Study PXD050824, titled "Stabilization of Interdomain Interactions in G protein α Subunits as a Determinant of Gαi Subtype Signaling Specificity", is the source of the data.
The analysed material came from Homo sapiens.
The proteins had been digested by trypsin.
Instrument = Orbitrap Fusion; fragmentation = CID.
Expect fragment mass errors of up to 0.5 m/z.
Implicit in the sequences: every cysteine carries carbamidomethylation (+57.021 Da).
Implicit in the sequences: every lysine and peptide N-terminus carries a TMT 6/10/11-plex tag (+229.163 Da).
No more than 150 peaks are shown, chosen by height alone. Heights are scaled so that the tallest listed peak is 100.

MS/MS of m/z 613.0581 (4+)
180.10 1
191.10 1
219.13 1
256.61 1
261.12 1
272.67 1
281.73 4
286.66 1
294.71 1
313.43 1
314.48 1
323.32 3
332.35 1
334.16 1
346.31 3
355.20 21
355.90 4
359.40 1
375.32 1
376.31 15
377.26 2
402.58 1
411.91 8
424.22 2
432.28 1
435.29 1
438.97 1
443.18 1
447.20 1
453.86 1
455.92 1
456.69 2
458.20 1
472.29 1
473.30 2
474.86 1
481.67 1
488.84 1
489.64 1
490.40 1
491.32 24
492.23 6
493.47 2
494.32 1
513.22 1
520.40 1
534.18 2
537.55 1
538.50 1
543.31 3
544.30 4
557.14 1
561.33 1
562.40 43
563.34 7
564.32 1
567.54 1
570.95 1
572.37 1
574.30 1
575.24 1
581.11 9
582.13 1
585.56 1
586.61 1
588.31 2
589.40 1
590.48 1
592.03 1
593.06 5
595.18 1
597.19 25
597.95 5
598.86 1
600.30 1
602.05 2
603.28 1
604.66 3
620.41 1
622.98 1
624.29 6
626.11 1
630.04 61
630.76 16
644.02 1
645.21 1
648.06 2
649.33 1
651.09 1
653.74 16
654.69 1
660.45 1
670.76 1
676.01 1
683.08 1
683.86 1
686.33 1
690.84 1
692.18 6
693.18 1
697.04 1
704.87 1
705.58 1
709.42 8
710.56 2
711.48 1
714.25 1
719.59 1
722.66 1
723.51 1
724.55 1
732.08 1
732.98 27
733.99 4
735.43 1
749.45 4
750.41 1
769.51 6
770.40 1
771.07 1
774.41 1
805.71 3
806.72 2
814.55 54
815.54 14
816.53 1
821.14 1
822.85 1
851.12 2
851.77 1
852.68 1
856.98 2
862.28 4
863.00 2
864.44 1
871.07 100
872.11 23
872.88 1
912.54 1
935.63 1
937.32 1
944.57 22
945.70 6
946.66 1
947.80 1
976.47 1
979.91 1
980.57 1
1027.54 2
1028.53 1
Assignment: LEYNYN[Deamidated]SHNVYIM[Oxidation]ADK - good / LEYNYNSHN[Deamidated]VYIM[Oxidation]ADK - speculative
The doubt is over which residue is modified.
Modifications: deamidation on N6 and oxidation on M13
Chemical formula: C104[13C]8H167N23[15N]2O34S
Monoisotopic mass: 2448.2037 Da
Error: -0.2 ppm
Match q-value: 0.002
Protein match: Green fluorescent protein (GFP, P42212)
Order not fixed by the main ion series: L1-N4, N6-V10
Ions assigned (first sequence):
y3^2: 281.73
y4^2: 355.20
y1: 376.31
y1 13C: 377.26
y5^2: 411.91
y2: 491.32
y2 13C: 492.23
y3-H2O: 544.30
y3: 562.40
y3 13C: 563.34
y4: 709.42
y4 13C: 710.56
b10^2: 732.98
b4: 749.45
b4 13C: 750.41
y11^2: 769.51
b11^2: 814.55
y12^2: 851.12
b12^2: 871.07
b13^2: 944.57